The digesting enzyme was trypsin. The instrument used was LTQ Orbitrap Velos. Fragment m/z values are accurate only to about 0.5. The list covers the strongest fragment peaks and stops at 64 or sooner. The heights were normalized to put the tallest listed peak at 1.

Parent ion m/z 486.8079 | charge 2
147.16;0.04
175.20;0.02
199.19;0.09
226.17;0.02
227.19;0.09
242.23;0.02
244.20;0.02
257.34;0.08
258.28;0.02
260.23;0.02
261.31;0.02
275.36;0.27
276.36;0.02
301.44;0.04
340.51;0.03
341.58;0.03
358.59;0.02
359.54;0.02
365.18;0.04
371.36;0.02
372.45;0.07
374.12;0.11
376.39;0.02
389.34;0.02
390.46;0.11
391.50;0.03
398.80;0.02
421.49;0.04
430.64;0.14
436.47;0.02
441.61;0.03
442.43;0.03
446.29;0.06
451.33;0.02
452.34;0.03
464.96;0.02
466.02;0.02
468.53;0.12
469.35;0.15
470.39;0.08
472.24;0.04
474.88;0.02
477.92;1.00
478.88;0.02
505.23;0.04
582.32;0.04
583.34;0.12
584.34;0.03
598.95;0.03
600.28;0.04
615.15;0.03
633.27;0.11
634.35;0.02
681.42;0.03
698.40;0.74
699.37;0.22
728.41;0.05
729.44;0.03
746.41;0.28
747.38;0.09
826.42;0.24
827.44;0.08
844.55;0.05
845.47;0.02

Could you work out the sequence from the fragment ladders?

Taking the precursor at m/z 486.8079 with its charge of 2+, we get a neutral mass of 971.601 Da.

The y ladder begins at 19.018 (water plus a proton) and is read from the C-terminus:
y1 147.16: +128.14 = K/Q
y2 275.36: +128.20 = K/Q
y3 390.46: +115.10 = D
y4 505.23: +114.77 = D
y5 633.27: +128.04 = K/Q
y6 746.41: +113.14 = L/I
Gap between the last y ion and the whole peptide (MH+): 226.20 = a gap, perhaps E + P, or L/I + L/I

b series from the N-terminal end, starting value H+ (1.007):
b2 227.19: +226.18 = a gap, perhaps E + P, or L/I + L/I
b4 468.53: +241.34 = a gap, perhaps K/Q + L/I
b5 583.34: +114.81 = D
b6 698.40: +115.06 = D
b7 826.42: +128.02 = K/Q
What is left from the last b ion to MH+ less water: 128.18 = K/Q

Together the steps give <gap 226.18>L(K/Q)DD(K/Q)(K/Q), with each open stretch written as its mass. L = Leu or Ile.

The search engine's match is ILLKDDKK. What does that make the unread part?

226.18 = IL (calculated 226.168)
Whole peptide: calculated 971.602 Da, measured 971.601.

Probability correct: 99%
Peak annotations:
147.16,y1
199.19,a2
227.19,b2
257.34,y2-H2O
275.36,y2
374.12,y6(2+)
390.46,y3
391.50,y3 13C
430.64,y7(2+)
451.33,b4-NH3
468.53,b4
477.92,prec-H2O(2+)
505.23,y4
583.34,b5
584.34,b5 13C
633.27,y5
634.35,y5 13C
681.42,b6-NH3
698.40,b6
699.37,b6 13C
728.41,y6-H2O
746.41,y6
747.38,y6 13C
826.42,b7
827.44,b7 13C